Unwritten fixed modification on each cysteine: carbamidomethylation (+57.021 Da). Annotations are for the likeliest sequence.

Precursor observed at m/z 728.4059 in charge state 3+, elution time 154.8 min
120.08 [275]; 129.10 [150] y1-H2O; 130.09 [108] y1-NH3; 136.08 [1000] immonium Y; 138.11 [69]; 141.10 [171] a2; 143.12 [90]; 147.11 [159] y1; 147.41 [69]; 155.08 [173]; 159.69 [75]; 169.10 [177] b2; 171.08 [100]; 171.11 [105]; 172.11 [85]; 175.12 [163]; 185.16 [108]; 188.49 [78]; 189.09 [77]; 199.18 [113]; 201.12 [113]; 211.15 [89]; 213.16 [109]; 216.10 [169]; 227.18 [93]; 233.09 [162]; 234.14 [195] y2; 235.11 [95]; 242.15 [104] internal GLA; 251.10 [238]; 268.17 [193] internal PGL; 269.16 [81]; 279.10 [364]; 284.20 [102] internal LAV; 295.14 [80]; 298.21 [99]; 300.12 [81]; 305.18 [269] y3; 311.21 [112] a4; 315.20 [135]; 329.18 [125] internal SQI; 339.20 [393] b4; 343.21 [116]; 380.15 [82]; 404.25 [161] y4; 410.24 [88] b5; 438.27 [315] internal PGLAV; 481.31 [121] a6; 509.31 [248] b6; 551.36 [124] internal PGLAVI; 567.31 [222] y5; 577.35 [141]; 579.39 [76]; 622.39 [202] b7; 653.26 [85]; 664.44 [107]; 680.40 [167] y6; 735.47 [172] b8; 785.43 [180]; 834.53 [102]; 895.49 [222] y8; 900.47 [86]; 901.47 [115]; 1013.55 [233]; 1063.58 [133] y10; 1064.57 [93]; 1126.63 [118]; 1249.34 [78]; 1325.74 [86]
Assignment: APGLAVILVGDNPASQIYVASK (confidence 99%)
Calculated mass: 2182.1998 Da | Precursor error: -1.8 ppm | Intensity explained: 51% | Bond coverage: 14 of 21 | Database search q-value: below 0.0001 | From protein: Bifunctional protein FolD (folD, B4F1G5) | Protein positions: 33-54 | Protein's organism: Proteus mirabilis | Measured neutral mass: 2182.196 Da | Stretches of unproven order: A1-P2, G3-L4, V9-N12, P13-A14, S15-Q16
Another precursor seems to contribute: YDVTSEYAQLLDAHAAFLR (3+), giving y1 (175.12), b2 (279.10), y5 (577.35), y8 (900.47), y9 (1013.55), y10 (1126.63)

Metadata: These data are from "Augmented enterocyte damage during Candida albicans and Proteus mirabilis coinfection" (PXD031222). The study's record names Candida albicans and Proteus mirabilis HI4320. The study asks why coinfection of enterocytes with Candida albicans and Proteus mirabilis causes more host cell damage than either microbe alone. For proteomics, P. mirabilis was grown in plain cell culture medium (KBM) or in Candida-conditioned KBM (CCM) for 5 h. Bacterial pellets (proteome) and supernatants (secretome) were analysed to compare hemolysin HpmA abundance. Experimental condition: strain: HI4320; medium: KBM cell culture medium; treatment: none (unconditioned medium); time: 5 h. Proteins were subjected to digestion with trypsin. Run on Q Exactive HF.